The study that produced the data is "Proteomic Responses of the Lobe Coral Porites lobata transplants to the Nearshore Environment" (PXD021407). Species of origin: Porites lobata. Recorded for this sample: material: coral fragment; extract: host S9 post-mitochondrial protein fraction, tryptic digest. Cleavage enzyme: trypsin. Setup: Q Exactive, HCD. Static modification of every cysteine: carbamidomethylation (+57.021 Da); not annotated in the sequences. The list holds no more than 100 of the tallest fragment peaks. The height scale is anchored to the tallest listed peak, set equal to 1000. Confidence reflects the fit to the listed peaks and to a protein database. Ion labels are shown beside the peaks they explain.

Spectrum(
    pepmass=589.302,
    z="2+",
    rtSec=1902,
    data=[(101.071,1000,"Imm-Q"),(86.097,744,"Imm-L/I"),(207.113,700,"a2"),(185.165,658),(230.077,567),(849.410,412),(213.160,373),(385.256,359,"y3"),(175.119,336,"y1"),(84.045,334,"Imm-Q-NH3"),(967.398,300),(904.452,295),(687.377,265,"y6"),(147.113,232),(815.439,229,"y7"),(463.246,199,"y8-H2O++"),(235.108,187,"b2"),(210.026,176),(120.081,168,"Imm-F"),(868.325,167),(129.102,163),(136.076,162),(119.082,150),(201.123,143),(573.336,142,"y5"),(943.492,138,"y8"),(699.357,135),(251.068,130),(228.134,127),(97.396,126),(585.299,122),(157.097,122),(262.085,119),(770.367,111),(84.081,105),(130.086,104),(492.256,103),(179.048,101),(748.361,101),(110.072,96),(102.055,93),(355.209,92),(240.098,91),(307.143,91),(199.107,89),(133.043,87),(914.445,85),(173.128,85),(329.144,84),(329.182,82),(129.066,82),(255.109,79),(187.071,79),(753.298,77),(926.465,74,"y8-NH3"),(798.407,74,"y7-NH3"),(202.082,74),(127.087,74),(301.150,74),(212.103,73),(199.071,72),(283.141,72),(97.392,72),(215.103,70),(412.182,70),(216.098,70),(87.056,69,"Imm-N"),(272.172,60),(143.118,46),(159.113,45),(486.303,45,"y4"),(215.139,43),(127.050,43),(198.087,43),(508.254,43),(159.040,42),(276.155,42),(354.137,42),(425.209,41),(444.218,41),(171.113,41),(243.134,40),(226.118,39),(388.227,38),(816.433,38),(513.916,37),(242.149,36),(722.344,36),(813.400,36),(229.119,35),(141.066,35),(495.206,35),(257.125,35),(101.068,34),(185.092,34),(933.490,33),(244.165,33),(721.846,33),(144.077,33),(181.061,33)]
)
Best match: SFQQNSTPIR (99%)
Modified residues: none | Theoretical neutral mass: 1176.5887 Da | Share of listed intensity explained: 37% | Backbone bonds with an ion: 7 of 9 | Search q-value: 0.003 | Protein: Uncharacterized protein (PLOB_00009126, A0ABN8QUL3) | Observed mass: 1176.589 Da | Termini: one end was not made by the enzyme | Stretches of unproven order: S1-F2, P8-I9